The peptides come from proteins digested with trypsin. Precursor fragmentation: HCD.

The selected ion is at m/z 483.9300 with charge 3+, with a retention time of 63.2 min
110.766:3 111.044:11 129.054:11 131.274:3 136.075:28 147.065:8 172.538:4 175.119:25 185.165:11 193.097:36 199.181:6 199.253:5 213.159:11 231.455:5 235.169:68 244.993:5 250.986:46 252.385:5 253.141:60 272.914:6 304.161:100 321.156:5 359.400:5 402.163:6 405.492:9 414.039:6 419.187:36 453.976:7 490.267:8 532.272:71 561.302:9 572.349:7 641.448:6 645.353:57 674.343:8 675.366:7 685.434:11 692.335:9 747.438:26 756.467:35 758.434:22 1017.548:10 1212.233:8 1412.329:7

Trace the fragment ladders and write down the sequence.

Since the precursor at m/z 483.9300 has charge 3+, its neutral mass is 1448.768 Da.

Reading from the C-terminal end, the y series starts at water plus a proton (19.018):
y1 175.119: +156.101 = R
y2 304.161: +129.042 = E
y3 419.187: +115.026 = D
y4 532.272: +113.085 = L/I
y5 645.353: +113.081 = L/I
y6 758.434: +113.081 = L/I
y 1017.548: +259.114 = a gap that could be C(+57.02) + V, or M + Q
What remains between the final y ion and the whole peptide (MH+)? 432.23 = an unassigned stretch

b ladder (N-terminus first), start = proton (1.007):
b 490.267: +489.260 = an unassigned stretch
b 561.302: +71.035 = A
b 692.335: +131.033 = M

From b 490.267, y 1017.548 and the neutral mass: 57.03 = G

These singly charged ions give only part of the sequence: <gap 432.23>GAMLLLDER. Leu and Ile weigh the same, so both are written L.

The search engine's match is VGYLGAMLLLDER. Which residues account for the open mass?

- VGYL: calculated 432.237, observed 432.23
Whole peptide: calculated 1448.770 Da, measured 1448.768.

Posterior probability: 99%
Labelled peaks:
  136.075 immonium Y
  175.119 y1
  304.161 y2
  402.163 y3-NH3
  419.187 y3
  490.267 b5
  532.272 y4
  561.302 b6
  645.353 y5
  674.343 b7-H2O
  692.335 b7
  758.434 y6
  1017.548 y9